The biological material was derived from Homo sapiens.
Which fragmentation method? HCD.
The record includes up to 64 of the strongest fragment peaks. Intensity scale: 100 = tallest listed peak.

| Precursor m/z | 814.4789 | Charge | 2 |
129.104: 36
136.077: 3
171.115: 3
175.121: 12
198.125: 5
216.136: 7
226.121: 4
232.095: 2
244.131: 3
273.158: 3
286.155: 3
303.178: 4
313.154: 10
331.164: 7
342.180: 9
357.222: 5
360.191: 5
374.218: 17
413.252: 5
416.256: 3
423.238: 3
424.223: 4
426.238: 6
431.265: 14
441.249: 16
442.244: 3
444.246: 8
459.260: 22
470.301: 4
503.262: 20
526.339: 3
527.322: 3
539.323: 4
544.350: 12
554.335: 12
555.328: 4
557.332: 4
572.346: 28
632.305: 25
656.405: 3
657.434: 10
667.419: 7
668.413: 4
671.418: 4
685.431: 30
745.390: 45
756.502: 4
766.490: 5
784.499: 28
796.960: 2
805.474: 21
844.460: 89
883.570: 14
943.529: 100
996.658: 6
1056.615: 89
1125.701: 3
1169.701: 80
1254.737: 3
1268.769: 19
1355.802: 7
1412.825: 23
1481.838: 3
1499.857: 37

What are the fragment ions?
mz,ion
175.121,y1 +R
303.178,y2 +Q
374.218,y3 +A
503.262,y4 +E
632.305,y5 +E
745.390,y6 +L
844.460,y7 +V
943.529,y8 +V
1056.615,y9 +L
1169.701,y10 +L
1268.769,y11 +V
1355.802,y12 +S
1412.825,y13 +G
1499.857,y14 +S
216.136,b2 +KS
273.158,b3 +G
360.191,b4 +S
459.260,b5 +V
572.346,b6 +L
685.431,b7 +L
784.499,b8 +V
883.570,b9 +V
996.658,b10 +L
1125.701,b11 +E
1254.737,b12 +E
286.155,y2-NH3
1481.838,y14-H2O
198.125,b2-H2O
342.180,b4-H2O
441.249,b5-H2O
554.335,b6-H2O
667.419,b7-H2O
766.490,b8-H2O
431.265,a5
544.350,a6
657.434,a7
756.502,a8
805.474,p-H2O(2+)
226.121,internal GSV-H2O
232.095,internal SGS
244.131,internal GSV
331.164,internal SGSV

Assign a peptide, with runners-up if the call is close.
KSGSVLLVVLEEAQR
Estimated confidence: 99%

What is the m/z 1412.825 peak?
mz=1412.825; ion=y13; description=the last 13 residues (GSVLLVVLEEAQR), charge 1+

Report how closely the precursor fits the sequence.
Calc. m/z 814.4725, error +7.8 ppm.